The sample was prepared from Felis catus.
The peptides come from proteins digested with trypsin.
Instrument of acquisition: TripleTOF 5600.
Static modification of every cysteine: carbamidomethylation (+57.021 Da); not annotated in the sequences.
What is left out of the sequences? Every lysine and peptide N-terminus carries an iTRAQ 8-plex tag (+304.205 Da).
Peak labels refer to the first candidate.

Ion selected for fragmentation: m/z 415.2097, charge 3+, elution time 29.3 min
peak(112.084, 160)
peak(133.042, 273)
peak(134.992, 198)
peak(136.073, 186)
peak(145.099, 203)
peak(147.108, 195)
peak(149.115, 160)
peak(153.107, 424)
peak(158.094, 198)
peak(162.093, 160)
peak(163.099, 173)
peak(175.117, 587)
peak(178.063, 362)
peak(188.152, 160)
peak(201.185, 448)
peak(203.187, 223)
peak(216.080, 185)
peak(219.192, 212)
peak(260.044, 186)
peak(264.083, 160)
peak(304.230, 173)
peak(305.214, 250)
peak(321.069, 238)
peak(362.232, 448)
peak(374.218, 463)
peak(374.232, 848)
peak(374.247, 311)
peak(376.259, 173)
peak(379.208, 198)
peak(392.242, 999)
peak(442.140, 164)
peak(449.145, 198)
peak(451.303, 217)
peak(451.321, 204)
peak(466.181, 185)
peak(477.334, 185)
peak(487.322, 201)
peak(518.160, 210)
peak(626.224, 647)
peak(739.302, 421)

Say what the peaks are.
133.042 is C(cam) immonium | 158.094 is y1-NH3 | 175.117 is y1 | 392.242 is b1 | 466.181 is y3 | 477.334 is a2 | 487.322 is b2-H2O | 626.224 is y4 | 739.302 is y5

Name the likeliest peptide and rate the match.
SILCCMR, almost certain

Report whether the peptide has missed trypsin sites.
None present.

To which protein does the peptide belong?
adenosine deaminase (ADA, A0ABI7YGA6), residues 150 to 156.

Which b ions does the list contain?
b1.